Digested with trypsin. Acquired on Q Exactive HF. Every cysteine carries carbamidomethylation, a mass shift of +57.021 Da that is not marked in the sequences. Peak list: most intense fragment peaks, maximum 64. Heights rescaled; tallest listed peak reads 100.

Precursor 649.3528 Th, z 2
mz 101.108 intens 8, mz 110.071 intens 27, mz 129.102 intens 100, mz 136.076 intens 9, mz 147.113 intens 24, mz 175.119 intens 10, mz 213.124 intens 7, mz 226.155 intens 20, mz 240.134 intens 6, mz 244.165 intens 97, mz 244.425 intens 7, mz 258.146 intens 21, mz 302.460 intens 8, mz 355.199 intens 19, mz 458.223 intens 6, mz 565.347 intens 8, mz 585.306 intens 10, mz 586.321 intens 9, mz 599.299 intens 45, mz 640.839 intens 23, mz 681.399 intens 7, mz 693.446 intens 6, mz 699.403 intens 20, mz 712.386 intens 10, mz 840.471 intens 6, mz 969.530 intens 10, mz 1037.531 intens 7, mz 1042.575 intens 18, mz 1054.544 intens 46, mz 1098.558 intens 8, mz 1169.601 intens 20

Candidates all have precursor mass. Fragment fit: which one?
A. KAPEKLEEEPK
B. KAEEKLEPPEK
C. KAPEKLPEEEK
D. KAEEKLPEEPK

KAEEKLPEEPK, option D. Matches (b and y ions) = 6 for A, 11 for B, 4 for C and 13 for D.

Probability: 0.99
Fragment matches: a1 101.108, y1-H2O 129.102, y1 147.113, y2-H2O 226.155, internal-EK-H2O 240.134, y2 244.165, internal-EK 258.146, y3-H2O 355.199, b4 458.223, y10++ 585.306, b5 586.321, y5 599.299, prec-NH3++ 640.839, b6-H2O 681.399, b6 699.403, y6 712.386, y7 840.471, y8 969.530, b9 1054.544, y9 1098.558, y10 1169.601